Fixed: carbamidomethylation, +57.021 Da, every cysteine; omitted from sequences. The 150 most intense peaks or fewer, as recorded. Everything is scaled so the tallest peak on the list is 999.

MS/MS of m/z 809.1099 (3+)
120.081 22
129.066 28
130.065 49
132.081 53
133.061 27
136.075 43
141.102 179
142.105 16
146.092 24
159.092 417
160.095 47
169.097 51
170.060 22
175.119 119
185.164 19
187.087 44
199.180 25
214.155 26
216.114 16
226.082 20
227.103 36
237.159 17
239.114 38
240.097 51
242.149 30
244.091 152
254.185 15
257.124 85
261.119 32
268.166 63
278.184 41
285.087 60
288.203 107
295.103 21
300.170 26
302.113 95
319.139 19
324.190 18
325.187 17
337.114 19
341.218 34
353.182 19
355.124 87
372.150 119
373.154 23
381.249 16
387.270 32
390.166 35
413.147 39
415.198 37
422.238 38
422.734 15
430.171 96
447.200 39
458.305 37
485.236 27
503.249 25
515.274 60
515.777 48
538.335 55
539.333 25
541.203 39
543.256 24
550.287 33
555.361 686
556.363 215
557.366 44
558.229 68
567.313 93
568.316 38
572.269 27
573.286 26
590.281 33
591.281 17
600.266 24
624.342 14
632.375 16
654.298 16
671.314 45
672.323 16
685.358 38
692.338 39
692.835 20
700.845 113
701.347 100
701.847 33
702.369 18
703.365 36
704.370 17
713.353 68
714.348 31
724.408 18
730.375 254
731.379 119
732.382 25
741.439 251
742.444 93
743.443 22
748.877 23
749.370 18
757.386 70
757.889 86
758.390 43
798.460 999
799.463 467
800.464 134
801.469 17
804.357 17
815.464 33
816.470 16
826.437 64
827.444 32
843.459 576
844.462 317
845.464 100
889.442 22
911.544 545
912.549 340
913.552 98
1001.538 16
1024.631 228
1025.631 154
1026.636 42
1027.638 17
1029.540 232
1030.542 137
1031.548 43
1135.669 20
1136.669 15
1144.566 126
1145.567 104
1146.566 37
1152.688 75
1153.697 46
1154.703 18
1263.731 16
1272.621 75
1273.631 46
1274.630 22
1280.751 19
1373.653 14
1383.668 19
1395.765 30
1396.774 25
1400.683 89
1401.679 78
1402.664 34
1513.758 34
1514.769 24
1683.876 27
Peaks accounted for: y7 798.460, y5 555.361, y8 911.544, y7 13C 799.463, imm(W) 159.092, y8 13C 912.549, y6 741.439, y9 1024.631, y5 13C 556.363, int PA-CO 141.102, y9 13C 1025.631, int DQ 244.091, y7 13C2 800.464, y1 175.119, int DQQ 372.150, y2 288.203, y8 13C2 913.552, int WDQ 430.171, int WD 302.113, y6 13C 742.444, int QQ 257.124, y10 1152.688, int WDQQ 558.229, b6-H2O 713.353, b7-H2O 826.437, int PAV 268.166, y5-NH3 538.335, int PA 169.097, imm(W) 13C 160.095, y10 13C 1153.697, y5 13C2 557.366, imm(Y) 136.075, y9 13C2 1026.636, y5^2 278.184, y4 458.305, int LWD 415.198, int PE 227.103, int PEY 390.166, b5-H2O 550.287, b7-H2O 13C 827.444, y3 387.270, y12 1395.765, int QL 242.149, int DQQL 485.236, int LW 300.170, int QL-CO 214.155, y12 13C 1396.774, y5-NH3 13C 539.333, int PEYL 503.249, int LWDQ 543.256, int DQQ 13C 373.154, y6 13C2 743.443, y10-NH3 1135.669, y11 1280.751, y10 13C2 1154.703, y6-NH3 724.408, b3-H2O 324.190, int PEYLWD 804.357, y7 13C3 801.469, y9 13C3 1027.638, b2-H2O 237.159, int PAVL 381.249, int PA-CO 13C 142.105, y10-NH3 13C 1136.669
Best hit: [Acetyl]-VLSPEYLWDQQLLGWPAVLR (prob. 90%)
Precursor mass error: +9.8 ppm
Intensity explained: 60%
Protein match: Histo-blood group ABO system transferase (ABO, P16442)
Location: 318-337
Order not shown by the fragments: V1-W8

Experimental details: Derived from Homo sapiens. Digestion: trypsin. Tandem mass spectra were obtained by HCD.